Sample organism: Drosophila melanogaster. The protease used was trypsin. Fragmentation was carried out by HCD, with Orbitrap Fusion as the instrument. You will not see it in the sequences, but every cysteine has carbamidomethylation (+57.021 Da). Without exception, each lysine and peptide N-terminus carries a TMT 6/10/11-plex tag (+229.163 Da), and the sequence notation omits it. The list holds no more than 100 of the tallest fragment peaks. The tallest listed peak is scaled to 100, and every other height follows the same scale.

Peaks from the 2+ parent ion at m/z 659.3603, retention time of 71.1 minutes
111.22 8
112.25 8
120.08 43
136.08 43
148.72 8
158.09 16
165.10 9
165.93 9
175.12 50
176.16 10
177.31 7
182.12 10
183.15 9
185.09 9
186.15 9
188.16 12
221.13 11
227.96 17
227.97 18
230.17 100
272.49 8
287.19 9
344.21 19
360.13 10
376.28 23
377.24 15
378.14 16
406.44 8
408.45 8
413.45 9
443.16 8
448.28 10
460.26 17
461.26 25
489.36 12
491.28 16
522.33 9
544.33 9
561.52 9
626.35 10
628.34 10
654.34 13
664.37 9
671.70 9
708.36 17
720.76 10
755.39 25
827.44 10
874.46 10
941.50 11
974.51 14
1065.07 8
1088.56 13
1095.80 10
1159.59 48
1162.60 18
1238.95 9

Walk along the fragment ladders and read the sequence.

Precursor (2+) at m/z 659.3603: neutral mass 1316.706 Da.

y series read C-terminus first; origin at water plus a proton (19.018):
y1 175.12: +156.10 = R
y? 664.37: +489.25 = an unread stretch
y? 827.44: +163.07 = Y
y? 974.51: +147.07 = F
From the last y ion up to MH+: 343.20 = N with the terminal +229.16

b ions: N-terminus first, starting mass one proton (1.007):
b1 344.21: +343.20 = N with the terminal +229.16
b2 491.28: +147.07 = F
b3 654.34: +163.06 = Y
b4 755.39: +101.05 = T

The complement of y 175.12 lies 388.21 from b 755.39: an unread stretch

These steps get as far as NFYT<gap 388.21>R, leaving the gaps open.

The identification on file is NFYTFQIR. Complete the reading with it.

FQI accounts for the 388.21 gap (calc. 388.211).
Its calculated mass is 1316.708 Da, and the precursor gives 1316.706.

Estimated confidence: very high, 99%
Ion assignments:
immonium F: 120.08
immonium Y: 136.08
y1-NH3+: 158.09
y1+: 175.12
whole tag: 230.17
b1+: 344.21
b2+: 491.28
a3+: 626.35
b3+: 654.34
y5+: 664.37
b4+: 755.39
y6+: 827.44
y7+: 974.51